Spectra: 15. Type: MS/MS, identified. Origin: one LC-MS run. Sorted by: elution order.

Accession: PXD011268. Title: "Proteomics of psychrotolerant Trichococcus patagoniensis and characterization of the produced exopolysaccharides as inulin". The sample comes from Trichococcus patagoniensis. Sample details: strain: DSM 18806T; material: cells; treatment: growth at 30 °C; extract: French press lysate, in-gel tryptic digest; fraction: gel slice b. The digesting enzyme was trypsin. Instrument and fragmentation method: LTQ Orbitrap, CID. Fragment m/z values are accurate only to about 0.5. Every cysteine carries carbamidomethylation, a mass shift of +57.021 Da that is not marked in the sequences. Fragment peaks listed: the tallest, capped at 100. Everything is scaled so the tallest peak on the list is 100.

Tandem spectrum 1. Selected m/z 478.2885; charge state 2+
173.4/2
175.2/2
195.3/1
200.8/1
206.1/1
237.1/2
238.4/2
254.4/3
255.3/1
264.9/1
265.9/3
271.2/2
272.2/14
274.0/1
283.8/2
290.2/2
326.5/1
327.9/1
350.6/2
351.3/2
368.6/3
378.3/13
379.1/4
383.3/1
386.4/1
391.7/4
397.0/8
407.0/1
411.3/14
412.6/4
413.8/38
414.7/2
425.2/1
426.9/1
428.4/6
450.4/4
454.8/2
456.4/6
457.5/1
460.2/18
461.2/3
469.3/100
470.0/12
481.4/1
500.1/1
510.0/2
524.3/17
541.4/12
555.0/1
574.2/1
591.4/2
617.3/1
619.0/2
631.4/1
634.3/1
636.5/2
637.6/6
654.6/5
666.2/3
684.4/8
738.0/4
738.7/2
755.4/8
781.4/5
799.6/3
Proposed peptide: EATLIRPR (firm)
Mods: none
Explained intensity: 61%
Cleavages seen: 7 of 7
Source protein: Citrate synthase (C8U37_101224, A0A2T5IRC6)
Taxon: Trichococcus patagoniensis
Order taken from the database: none
Annotation: {"p-H2O^2+": 469.3, "y7^2+": 413.8, "y4-NH3": 524.3, "y3-NH3": 411.3, "y2": 272.2, "y6^2+": 378.3, "y4": 541.4, "b6": 684.4, "y3": 428.4, "b7": 781.4, "y5": 654.6, "y4^2+": 271.2}

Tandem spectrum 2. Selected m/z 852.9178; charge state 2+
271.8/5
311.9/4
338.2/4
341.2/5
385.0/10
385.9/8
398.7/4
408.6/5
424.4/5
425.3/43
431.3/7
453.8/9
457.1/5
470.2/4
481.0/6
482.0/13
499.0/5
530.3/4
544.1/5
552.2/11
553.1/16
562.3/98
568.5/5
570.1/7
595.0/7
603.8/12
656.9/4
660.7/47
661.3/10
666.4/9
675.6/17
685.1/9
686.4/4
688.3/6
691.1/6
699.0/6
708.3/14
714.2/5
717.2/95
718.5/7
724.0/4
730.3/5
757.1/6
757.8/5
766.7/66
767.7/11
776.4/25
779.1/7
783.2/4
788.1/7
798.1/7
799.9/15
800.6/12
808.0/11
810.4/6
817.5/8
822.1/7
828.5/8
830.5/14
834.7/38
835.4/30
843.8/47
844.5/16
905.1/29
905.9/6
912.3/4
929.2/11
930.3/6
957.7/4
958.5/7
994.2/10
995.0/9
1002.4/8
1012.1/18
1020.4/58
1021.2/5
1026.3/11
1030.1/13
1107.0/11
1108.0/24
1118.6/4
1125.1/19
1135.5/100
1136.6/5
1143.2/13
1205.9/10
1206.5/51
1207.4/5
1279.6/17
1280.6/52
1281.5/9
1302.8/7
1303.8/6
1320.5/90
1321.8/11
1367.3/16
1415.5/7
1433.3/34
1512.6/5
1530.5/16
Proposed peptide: TAVLNADDETIHSYR (firm)
Mods: none
Explained intensity: 60%
Cleavages seen: 11 of 14
Source protein: UDP-N-acetylmuramyl-tripeptide synthetase (murE, A0A2T5IMI4)
Taxon: Trichococcus patagoniensis
Order taken from the database: T1-A2, D8-E9, T10-I11
Annotation: {"y9": 1135.5, "y4": 562.3, "y12^2+": 717.2, "y11": 1320.5, "y13^2+": 766.7, "y8": 1020.4, "b12": 1280.6, "y10": 1206.5, "y11^2+": 660.7, "p-H2O^2+": 843.8, "y3": 425.3, "y12": 1433.3, "y6": 776.4, "y5 or b13-H2O^2+": 675.6, "b14": 1530.5, "b6-NH3": 553.1, "b5-NH3": 482.0, "y10^2+": 603.8, "b9": 929.2, "b6-H2O": 552.2, "b4": 385.0, "b12 13C": 1281.5, "y12-H2O": 1415.5, "b9 13C": 930.3, "y9 13C": 1136.6, "y8 13C": 1021.2, "y10 13C": 1207.4, "y4-H2O": 544.1, "b14-H2O": 1512.6, "y2": 338.2, "b8-NH3": 783.2, "y9-NH3": 1118.6, "b9-NH3": 912.3}

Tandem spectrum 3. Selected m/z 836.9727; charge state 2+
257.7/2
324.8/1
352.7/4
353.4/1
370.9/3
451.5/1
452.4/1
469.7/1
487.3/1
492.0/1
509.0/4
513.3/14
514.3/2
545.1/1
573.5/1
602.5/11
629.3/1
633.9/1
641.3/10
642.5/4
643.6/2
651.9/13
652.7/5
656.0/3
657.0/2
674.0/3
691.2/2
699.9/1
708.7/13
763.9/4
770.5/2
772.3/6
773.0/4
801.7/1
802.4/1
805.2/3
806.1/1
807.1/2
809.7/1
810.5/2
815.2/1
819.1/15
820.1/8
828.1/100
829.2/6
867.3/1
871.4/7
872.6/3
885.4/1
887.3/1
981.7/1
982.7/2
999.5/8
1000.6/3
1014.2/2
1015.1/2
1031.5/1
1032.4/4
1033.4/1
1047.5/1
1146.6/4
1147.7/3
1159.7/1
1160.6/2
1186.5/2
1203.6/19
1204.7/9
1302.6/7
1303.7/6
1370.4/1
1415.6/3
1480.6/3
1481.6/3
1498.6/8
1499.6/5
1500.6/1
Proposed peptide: EQIVGFQTEKPLKR (firm)
Mods: none
Explained intensity: 70%
Cleavages seen: 11 of 13
Source protein: Formate acetyltransferase (C8U37_10827, A0A2T5IKY9)
Taxon: Trichococcus patagoniensis
Order taken from the database: P11-K13
Annotation: {"p-H2O^2+": 828.1, "y10": 1203.6, "y4": 513.3, "y11^2+": 651.9, "y12^2+": 708.7, "y10^2+": 602.5, "y5": 641.3, "y10 13C": 1204.7, "b13": 1498.6, "y8": 999.5, "y7": 871.4, "y11": 1302.6, "y13^2+": 772.3, "y11 13C": 1303.7, "b13 13C": 1499.6, "y9": 1146.6, "y5 13C": 642.5, "b9": 1032.4, "y12": 1415.6, "y8 13C": 1000.6, "b13-H2O": 1480.6, "y7 13C": 872.6, "y9 13C": 1147.7, "y6": 770.5, "y10-NH3": 1186.5, "y4 13C": 514.3, "b9 13C": 1033.4}

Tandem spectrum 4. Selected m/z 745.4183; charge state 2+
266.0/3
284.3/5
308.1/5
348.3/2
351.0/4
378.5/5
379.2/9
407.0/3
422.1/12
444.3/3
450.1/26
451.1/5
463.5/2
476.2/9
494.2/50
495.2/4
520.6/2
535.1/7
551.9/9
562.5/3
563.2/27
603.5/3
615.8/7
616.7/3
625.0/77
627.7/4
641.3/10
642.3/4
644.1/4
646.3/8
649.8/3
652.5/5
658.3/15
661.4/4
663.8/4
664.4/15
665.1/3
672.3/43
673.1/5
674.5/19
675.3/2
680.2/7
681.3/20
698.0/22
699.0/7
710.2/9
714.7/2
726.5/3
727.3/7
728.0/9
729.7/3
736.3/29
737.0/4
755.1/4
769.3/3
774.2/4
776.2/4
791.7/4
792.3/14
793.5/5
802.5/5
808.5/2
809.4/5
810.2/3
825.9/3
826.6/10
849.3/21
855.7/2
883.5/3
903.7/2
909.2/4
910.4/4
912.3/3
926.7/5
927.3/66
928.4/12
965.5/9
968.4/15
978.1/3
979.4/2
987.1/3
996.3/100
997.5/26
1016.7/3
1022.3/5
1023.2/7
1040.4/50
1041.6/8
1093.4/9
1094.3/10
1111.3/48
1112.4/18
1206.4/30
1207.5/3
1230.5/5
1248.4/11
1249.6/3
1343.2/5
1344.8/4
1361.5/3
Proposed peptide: AAVHAITQGFPLHK (firm)
Mods: none
Explained intensity: 76%
Cleavages seen: 13 of 13
Source protein: Serine hydroxymethyltransferase (glyA, A0A2T5IN50)
Taxon: Trichococcus patagoniensis
Order taken from the database: none
Annotation: {"b10": 996.3, "y11^2+": 625.0, "y8": 927.3, "y4": 494.2, "y9": 1040.4, "y10": 1111.3, "b13^2+": 672.3, "b12": 1206.4, "p-H2O^2+": 736.3, "b6": 563.2, "b10 13C": 997.5, "b5": 450.1, "b9": 849.3, "y6-NH3": 681.3, "y12^2+": 674.5, "y10 13C": 1112.4, "a10": 968.4, "b7": 664.4, "b8": 792.3, "a5": 422.1, "y8 13C": 928.4, "y11": 1248.4, "y5": 641.3, "y13^2+": 710.2, "b4 or y3-H2O": 379.2, "y4-H2O": 476.2, "b11": 1093.4, "y9 13C": 1041.6, "b7-H2O": 646.3, "y6-H2O": 680.2, "a6": 535.1, "y7-NH3": 809.4, "b8 13C": 793.5, "y9-H2O": 1022.3, "b5 13C": 451.1, "y11-H2O": 1230.5, "b8-H2O": 774.2, "y4 13C": 495.2, "y5 13C": 642.3, "y7-NH3 13C": 810.2, "y2-H2O": 266.0, "b12 13C": 1207.5, "b10-NH3": 979.4}

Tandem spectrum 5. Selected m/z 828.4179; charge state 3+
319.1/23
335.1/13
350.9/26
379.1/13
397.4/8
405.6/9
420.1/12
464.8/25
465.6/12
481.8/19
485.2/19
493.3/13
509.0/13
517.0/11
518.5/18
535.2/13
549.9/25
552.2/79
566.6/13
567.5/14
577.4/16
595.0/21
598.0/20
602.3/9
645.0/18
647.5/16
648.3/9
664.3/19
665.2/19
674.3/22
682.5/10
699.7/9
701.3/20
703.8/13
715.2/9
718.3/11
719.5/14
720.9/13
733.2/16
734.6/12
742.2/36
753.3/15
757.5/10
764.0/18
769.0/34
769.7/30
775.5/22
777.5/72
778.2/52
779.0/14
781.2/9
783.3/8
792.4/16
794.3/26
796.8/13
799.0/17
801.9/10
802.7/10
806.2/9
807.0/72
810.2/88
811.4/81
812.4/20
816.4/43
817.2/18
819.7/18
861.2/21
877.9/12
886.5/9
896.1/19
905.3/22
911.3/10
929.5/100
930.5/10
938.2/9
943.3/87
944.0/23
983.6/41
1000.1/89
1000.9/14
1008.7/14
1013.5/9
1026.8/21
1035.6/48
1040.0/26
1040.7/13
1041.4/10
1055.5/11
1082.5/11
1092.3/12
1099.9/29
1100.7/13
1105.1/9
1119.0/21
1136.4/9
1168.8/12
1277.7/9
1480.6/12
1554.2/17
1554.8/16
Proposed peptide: AAAAEALNQNQTHYAPSAGVLETR (good)
Mods: none
Explained intensity: 31%
Cleavages seen: 10 of 23
Source protein: Aminotransferase (C8U37_1308, A0A2T5I8U2)
Taxon: Trichococcus patagoniensis
Order taken from the database: A1-E5, Q9-Q11, T12-Y14, P16-A18, G19-V20, E22-R24
Annotation: {"y9": 929.5, "y18^2+": 1000.1, "y17^2+": 943.3, "b15^2+": 777.5, "y19^2+": 1035.6, "b20^2+": 983.6, "b14^2+": 742.2, "b15-H2O^2+": 769.0, "b21^2+": 1040.0, "b18^2+": 905.3, "y6": 674.3, "y13^2+": 701.3, "b6": 485.2, "y4": 518.5, "b15": 1554.8, "b11": 1082.5, "y9 13C": 930.5, "y16^2+": 886.5}

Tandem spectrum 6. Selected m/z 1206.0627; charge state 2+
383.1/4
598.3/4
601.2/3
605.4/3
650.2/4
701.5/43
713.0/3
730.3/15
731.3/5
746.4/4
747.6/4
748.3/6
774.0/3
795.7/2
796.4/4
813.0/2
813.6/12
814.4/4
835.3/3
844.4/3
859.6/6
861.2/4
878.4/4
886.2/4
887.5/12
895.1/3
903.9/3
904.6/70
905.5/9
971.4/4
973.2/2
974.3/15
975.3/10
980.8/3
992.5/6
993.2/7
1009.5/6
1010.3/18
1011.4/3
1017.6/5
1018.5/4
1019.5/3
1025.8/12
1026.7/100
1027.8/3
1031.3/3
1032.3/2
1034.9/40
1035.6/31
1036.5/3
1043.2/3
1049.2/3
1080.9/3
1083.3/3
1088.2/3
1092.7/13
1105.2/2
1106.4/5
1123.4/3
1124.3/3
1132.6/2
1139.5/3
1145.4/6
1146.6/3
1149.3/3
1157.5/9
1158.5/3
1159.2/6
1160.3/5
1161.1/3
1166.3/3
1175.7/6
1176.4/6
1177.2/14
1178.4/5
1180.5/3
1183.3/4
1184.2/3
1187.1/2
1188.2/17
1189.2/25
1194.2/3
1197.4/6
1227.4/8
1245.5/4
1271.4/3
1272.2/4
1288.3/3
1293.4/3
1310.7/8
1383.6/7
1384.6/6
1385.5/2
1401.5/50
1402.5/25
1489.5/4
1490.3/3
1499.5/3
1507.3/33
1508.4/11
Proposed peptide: LNDQGGYFDLAPTDLGENCRR (firm)
Mods: only the fixed ones
Explained intensity: 47%
Cleavages seen: 6 of 20
Source protein: Glutamine synthetase (C8U37_111101, A0A2T5IJL2)
Taxon: Trichococcus patagoniensis
Order taken from the database: L1-N2, Q4-Y7, F8-D9, A11-D14, L15-R21
Annotation: {"y7": 904.6, "y12": 1401.5, "y12^2+": 701.5, "y18^2+": 1034.9, "b14": 1507.3, "y12 13C": 1402.5, "b9": 1010.3, "b7-H2O": 730.3, "b11-NH3": 1177.2, "y19^2+": 1092.7, "y18-H2O^2+": 1025.8, "y7-NH3": 887.5, "b14 13C": 1508.4, "y7 13C": 905.5, "b9-NH3": 993.2, "y12-H2O": 1383.6, "b7": 748.3, "b11-H2O": 1176.4, "b10-NH3": 1106.4, "b11-NH3 13C": 1178.4, "b14-H2O": 1489.5, "b9 13C": 1011.4, "b10": 1123.4}

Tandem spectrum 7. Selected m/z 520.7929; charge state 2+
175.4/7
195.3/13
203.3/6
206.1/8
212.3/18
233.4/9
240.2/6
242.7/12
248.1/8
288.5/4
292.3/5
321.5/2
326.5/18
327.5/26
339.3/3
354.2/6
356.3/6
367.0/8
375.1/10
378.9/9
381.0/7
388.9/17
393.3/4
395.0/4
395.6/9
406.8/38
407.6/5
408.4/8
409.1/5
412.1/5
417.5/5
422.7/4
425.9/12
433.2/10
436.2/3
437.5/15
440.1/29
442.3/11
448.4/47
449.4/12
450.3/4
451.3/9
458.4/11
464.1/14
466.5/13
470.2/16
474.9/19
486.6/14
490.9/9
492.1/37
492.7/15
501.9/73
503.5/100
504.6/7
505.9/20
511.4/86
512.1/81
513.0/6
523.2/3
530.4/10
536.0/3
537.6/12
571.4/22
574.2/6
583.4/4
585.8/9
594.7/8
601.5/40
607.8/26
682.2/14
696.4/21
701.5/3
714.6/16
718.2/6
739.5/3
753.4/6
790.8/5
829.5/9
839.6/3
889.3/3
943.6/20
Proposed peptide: NPDIAELLR (firm)
Mods: none
Explained intensity: 19%
Cleavages seen: 7 of 8
Source protein: Argininosuccinate lyase (argH, A0A2T5IPF2)
Taxon: Trichococcus patagoniensis
Order taken from the database: E6-L7
Annotation: {"b5": 511.4, "y5": 601.5, "b2": 212.3, "y6": 714.6, "y8^2+": 464.1, "b2-NH3": 195.3, "y4": 530.4, "y7": 829.5, "y1": 175.4, "b7": 753.4, "y5-H2O": 583.4, "y2": 288.5}

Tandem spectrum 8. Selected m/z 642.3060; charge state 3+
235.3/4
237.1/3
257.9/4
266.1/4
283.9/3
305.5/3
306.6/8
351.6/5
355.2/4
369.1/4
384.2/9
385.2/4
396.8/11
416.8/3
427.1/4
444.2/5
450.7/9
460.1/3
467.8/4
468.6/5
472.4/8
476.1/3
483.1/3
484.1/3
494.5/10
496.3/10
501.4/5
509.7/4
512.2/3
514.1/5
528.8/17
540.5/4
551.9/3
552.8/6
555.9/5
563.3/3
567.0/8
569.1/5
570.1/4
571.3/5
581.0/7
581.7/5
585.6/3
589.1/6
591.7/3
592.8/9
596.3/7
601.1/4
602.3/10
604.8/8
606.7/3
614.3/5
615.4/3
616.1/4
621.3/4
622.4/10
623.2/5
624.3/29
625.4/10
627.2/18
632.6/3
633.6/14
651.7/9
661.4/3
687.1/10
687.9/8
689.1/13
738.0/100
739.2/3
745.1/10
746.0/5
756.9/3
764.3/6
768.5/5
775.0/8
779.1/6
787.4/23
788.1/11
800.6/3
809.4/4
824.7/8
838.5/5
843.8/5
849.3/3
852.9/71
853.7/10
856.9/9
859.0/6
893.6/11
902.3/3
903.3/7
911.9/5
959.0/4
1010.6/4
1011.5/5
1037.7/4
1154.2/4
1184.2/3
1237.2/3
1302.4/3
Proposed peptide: GYMVTAYENVGLWHER (firm)
Mods: none
Explained intensity: 30%
Cleavages seen: 7 of 15
Source protein: Adenylosuccinate lyase (C8U37_11340, A0A2T5IIG7)
Taxon: Trichococcus patagoniensis
Order taken from the database: G1-Y2, Y7-E8, N9-L12, W13-R16
Annotation: {"y12^2+": 738.0, "y14^2+": 852.9, "y13^2+": 787.4, "y4": 627.2, "y11^2+": 687.1, "y10^2+": 651.7, "y8": 1010.6}

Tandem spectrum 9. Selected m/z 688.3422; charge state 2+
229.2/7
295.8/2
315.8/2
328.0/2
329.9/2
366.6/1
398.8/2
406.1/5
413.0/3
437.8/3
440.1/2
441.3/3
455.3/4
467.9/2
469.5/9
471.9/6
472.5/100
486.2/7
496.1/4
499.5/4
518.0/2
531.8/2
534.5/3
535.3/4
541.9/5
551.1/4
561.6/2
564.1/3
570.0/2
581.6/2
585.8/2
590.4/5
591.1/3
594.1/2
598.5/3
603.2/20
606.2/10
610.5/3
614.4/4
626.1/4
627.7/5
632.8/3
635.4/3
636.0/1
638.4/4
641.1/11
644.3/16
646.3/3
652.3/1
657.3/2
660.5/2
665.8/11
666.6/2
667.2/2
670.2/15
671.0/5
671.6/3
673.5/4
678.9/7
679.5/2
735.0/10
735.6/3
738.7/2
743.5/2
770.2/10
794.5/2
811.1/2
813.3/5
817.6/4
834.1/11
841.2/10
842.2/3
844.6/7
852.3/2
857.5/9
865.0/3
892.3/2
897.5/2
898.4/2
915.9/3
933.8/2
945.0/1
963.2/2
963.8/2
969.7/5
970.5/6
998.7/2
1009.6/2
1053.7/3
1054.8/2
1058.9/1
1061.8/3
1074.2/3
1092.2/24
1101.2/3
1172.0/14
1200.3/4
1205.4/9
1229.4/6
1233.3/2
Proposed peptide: AVIEEVEAEMAGK (firm)
Mods: none
Explained intensity: 26%
Cleavages seen: 10 of 12
Source protein: Phosphoglucosamine mutase (glmM, A0A2T5INY0)
Taxon: Trichococcus patagoniensis
Order taken from the database: A1-V2, A11-G12
Annotation: {"y10": 1092.2, "y11^2+": 603.2, "b6": 641.1, "y8": 834.1, "y7": 735.0, "y6": 606.2, "b8": 841.2, "b7": 770.2, "y11": 1205.4, "b12": 1229.4, "y4": 406.1, "b10": 1101.2, "y10-H2O": 1074.2, "b4": 413.0, "b8 13C": 842.2, "y5-NH3": 518.0}

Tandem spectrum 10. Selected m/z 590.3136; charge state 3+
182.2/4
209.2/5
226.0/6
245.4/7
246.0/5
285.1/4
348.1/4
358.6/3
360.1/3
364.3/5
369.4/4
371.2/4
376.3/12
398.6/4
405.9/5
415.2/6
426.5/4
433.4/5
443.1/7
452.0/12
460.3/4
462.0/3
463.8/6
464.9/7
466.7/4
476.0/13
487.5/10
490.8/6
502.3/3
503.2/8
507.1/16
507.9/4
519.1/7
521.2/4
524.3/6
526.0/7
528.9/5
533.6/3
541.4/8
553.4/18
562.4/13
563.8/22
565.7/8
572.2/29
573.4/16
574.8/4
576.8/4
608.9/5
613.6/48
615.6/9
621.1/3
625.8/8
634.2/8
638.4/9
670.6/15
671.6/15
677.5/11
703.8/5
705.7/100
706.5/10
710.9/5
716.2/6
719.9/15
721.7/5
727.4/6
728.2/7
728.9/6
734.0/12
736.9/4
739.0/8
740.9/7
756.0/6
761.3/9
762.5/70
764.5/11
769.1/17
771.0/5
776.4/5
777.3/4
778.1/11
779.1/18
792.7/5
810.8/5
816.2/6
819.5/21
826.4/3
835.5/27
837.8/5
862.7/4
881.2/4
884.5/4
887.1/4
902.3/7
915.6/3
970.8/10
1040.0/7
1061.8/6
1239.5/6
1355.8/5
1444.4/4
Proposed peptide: MNIGQVLELHLGM(+15.99)AAR (firm)
Mods: oxidation on M13
Explained intensity: 34%
Cleavages seen: 8 of 15
Source protein: DNA-directed RNA polymerase subunit beta (rpoB, A0A2T5IJE2)
Taxon: Trichococcus patagoniensis
Order taken from the database: N2-I3, L9-L11, G12-R16
Annotation: {"y13^2+": 705.7, "y14^2+ or b14^2+": 762.5, "y11^2+": 613.6, "y10^2+": 563.8, "y15^2+": 819.5, "y9^2+": 507.1, "y10^3+": 376.3, "y12^3+": 452.0, "y12^2+": 677.5, "y5-H2O": 503.2, "y5": 521.2, "y8": 884.5}

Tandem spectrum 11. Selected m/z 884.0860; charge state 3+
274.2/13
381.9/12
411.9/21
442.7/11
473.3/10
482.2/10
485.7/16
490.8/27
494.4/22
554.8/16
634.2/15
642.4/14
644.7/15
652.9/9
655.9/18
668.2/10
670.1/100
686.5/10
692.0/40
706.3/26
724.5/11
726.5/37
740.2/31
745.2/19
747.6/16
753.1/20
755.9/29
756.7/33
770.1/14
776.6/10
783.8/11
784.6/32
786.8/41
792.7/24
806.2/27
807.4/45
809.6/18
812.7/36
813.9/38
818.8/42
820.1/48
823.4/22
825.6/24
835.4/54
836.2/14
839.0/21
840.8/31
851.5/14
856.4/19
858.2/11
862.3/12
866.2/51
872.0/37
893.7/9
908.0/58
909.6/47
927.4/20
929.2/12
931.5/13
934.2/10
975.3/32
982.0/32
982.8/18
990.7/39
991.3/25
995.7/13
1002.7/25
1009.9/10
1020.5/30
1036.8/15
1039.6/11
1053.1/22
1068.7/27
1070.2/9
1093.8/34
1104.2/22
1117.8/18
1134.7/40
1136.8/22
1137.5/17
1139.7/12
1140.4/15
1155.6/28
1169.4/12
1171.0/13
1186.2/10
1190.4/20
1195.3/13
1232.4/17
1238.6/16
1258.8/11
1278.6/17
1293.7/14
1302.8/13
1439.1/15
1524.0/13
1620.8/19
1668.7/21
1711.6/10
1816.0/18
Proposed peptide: ALEEAGVPTISVEDVTGFPEMMDGR (good)
Mods: none
Explained intensity: 16%
Cleavages seen: 7 of 24
Source protein: Bifunctional purine biosynthesis protein PurH (purH, A0A2T5III6)
Taxon: Trichococcus patagoniensis
Order taken from the database: A1-E3, E4-V7, P8-D14, F18-G24
Annotation: {"b7": 670.1, "y7 or y15^2+": 835.4, "y18^2+": 990.7, "b15^2+": 755.9, "b16^2+": 806.2, "b11 or y20^2+": 1068.7, "b14^2+": 706.3, "b17": 1668.7, "b24^2+": 1238.6, "y10": 1140.4, "y22^2+": 1169.4}

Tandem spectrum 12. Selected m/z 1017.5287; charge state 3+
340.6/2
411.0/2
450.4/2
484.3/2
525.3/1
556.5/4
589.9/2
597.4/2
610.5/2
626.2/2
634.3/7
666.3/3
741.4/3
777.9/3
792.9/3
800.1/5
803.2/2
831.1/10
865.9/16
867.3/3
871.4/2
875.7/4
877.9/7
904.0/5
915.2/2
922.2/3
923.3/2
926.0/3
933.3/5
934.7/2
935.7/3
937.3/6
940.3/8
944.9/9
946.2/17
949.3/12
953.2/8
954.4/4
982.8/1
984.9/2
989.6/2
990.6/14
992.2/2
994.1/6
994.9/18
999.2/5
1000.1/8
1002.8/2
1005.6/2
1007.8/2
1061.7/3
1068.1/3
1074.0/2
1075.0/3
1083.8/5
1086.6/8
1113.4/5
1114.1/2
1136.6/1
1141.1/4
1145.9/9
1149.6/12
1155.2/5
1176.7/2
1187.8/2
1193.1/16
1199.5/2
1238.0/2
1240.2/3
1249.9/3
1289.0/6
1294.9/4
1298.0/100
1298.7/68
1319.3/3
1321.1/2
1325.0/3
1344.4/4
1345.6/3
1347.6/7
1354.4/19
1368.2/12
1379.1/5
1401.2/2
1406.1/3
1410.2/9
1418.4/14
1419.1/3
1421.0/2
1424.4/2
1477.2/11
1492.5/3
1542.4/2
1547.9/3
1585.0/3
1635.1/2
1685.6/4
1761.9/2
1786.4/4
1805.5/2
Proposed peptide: TIQIPLSAEDLDGLGYLEGKDVDFVNTK (firm)
Mods: none
Explained intensity: 35%
Cleavages seen: 9 of 27
Source protein: Glucose-6-phosphate isomerase (pgi, A0A2T5IJ61)
Taxon: Trichococcus patagoniensis
Order taken from the database: T1-I2, A8-D12, G13-L14, G15-K20, D21-K28
Annotation: {"y24^2+": 1298.0, "y25^2+": 1354.4, "y26^3+": 946.2, "y22^2+": 1193.1, "y24^3+": 865.9, "y26^2+": 1418.4, "y21^2+": 1149.6, "y26-NH3^2+ or y26-H2O^2+": 1410.2, "y16^2+": 877.9, "y8": 937.3, "y14^2+": 792.9, "b6": 666.3, "y23^2+": 1249.9}

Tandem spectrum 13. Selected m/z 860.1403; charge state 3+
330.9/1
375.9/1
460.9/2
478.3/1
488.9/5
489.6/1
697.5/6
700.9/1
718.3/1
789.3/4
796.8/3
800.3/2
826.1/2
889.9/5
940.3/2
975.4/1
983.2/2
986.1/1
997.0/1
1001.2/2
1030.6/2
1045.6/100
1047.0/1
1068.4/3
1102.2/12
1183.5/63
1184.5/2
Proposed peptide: LVYLPLTADGFVDVEKSAEVITAK (good)
Mods: none
Explained intensity: 88%
Cleavages seen: 5 of 23
Source protein: cysteine desulfurase (C8U37_1128, A0A2T5IIS8)
Taxon: Trichococcus patagoniensis
Order taken from the database: L1-V2, P5-T7, A8-D9, G10-K24
Annotation: {"y20^2+": 1045.6, "y22^2+": 1183.5, "y21^2+": 1102.2, "y20^3+": 697.5, "b4": 488.9, "y17^2+": 889.9, "y22^3+": 789.3, "y15^2+": 796.8, "a4": 460.9}

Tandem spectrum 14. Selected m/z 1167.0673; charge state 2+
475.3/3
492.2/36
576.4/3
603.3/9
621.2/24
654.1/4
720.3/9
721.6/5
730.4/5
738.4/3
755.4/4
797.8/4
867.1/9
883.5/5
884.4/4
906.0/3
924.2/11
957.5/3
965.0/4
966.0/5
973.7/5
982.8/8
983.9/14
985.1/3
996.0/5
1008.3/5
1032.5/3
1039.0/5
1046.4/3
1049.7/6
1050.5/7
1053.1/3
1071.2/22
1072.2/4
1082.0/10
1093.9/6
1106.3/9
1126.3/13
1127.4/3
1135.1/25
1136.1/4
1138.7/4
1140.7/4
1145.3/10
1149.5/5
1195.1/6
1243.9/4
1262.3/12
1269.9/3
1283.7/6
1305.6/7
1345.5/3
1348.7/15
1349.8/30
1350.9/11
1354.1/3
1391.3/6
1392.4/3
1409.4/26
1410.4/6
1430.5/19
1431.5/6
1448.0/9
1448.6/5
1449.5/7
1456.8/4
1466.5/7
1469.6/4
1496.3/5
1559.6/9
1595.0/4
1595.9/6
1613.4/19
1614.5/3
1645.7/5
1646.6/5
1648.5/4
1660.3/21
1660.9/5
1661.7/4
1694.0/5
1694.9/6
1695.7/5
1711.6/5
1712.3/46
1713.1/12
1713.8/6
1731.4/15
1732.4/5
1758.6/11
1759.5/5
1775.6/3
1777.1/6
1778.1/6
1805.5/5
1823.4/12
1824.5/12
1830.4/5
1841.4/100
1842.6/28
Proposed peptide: GLSESQATEM(+15.99)IVM(+15.99)GFVEPFTK (firm)
Mods: oxidation on M10 and oxidation on M13
Explained intensity: 53%
Cleavages seen: 12 of 20
Source protein: Iron-regulated ABC transporter membrane component SufB (C8U37_11210, A0A2T5IIW4)
Taxon: Trichococcus patagoniensis
Order taken from the database: G1-L2, S3-E4, S5-Q6, M10-V12, P18-K21
Annotation: {"b17": 1841.4, "b16": 1712.3, "y4": 492.2, "b17 13C": 1842.6, "b13": 1409.4, "y5": 621.2, "y9": 1071.2, "y14": 1660.3, "y12": 1430.5, "b15": 1613.4, "y15": 1731.4, "b17-H2O": 1823.4, "b12": 1262.3, "b16 13C": 1713.1, "y8": 924.2, "y19^2+": 1082.0, "b11-H2O": 1145.3, "y6": 720.3, "y7": 867.1, "y13": 1559.6, "b14": 1466.5, "b13 13C": 1410.4, "b13-H2O": 1391.3, "y12 13C": 1431.5, "y15 13C": 1732.4, "y17^2+": 973.7, "y9 13C": 1072.2, "y9-H2O": 1053.1, "b15 13C": 1614.5}

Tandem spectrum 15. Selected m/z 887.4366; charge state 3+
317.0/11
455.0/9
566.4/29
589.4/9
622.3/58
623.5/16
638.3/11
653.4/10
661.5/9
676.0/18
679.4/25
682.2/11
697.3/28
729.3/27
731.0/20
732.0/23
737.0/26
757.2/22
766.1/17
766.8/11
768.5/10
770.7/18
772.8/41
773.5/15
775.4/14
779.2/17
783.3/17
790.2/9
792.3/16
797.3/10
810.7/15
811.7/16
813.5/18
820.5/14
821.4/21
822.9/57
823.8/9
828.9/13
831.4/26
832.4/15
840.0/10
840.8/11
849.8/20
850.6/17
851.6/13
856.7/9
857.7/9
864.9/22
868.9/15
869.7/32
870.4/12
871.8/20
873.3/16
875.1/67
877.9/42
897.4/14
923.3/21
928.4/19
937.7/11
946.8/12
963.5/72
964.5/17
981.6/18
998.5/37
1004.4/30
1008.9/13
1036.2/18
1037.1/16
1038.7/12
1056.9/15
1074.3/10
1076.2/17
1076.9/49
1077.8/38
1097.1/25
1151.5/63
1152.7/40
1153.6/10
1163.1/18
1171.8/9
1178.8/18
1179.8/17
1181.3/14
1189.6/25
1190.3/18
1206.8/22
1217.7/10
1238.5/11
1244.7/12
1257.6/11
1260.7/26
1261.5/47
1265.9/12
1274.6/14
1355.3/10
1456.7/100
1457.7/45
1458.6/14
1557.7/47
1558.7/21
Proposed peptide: FRSEAPADFASIAVSITEDFGNSTK (firm)
Mods: none
Explained intensity: 10%
Cleavages seen: 7 of 24
Source protein: Phosphoglucomutase (C8U37_106131, A0A2T5IMG8)
Taxon: Trichococcus patagoniensis
Order taken from the database: F1-F9, A10-V14, F20-K25
Annotation: {"b16-H2O^2+": 822.9, "y9": 998.5, "b19^2+ or b9-NH3": 1004.4, "b14^2+": 732.0, "b15^2+": 775.4, "y8": 897.4, "y16^2+": 820.5, "b24^2+ or y24^2+": 1257.6, "y7": 768.5, "y6": 653.4}